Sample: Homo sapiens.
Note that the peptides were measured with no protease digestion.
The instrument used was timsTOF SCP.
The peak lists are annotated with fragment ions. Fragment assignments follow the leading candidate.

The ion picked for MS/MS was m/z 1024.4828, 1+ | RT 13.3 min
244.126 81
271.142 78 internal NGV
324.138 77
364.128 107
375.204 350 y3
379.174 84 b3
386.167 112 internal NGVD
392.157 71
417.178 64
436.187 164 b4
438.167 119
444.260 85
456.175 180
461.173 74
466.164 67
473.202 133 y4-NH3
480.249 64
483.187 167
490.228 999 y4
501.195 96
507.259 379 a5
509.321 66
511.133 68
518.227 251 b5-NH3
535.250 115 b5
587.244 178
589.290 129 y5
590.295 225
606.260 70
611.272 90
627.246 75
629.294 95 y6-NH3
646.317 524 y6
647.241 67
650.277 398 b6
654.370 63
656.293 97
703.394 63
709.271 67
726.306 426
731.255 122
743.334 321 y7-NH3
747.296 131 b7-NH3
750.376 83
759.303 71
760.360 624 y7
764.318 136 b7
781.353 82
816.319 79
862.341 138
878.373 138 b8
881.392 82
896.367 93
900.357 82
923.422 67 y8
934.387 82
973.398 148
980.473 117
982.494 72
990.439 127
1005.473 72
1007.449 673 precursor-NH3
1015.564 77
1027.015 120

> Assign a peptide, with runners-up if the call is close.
{"TYNGVDNNK": "confident, 99%"}

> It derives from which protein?
Septin-7 (SEPTIN7, Q16181), residues 318 to 326.